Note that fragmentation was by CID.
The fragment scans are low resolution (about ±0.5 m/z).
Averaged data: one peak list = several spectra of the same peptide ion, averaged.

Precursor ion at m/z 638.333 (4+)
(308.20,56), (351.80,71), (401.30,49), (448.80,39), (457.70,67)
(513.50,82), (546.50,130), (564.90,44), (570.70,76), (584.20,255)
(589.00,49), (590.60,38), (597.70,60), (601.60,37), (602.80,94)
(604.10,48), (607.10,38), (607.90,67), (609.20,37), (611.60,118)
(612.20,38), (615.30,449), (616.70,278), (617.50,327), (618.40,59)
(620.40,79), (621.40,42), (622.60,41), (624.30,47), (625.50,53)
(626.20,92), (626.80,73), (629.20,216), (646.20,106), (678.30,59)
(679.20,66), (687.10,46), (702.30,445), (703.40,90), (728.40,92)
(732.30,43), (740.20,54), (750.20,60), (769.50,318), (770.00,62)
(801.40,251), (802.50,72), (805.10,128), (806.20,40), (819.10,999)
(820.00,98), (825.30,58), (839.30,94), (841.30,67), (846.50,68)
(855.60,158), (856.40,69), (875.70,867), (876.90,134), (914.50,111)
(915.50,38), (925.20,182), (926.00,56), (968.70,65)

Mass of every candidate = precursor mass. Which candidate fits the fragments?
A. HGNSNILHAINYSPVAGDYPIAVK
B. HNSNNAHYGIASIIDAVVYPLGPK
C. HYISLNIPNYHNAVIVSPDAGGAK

Option C: HYISLNIPNYHNAVIVSPDAGGAK.

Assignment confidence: firm
Explained peaks: b14(2+) = 819.10 | b15(2+) = 875.70 | y7 = 615.30 | y8 = 702.30 | b13(2+) = 769.50 | b15(3+) = 584.20 | y9 = 801.40 | b16(2+) = 925.20 | y17(2+) = 855.60 | b14(3+) = 546.50 | y23(3+) = 805.10 | y10 = 914.50 | b6 = 728.40 | y8 13C = 703.40 | b13(3+) = 513.50 | y9 13C = 802.50 | y10 13C = 915.50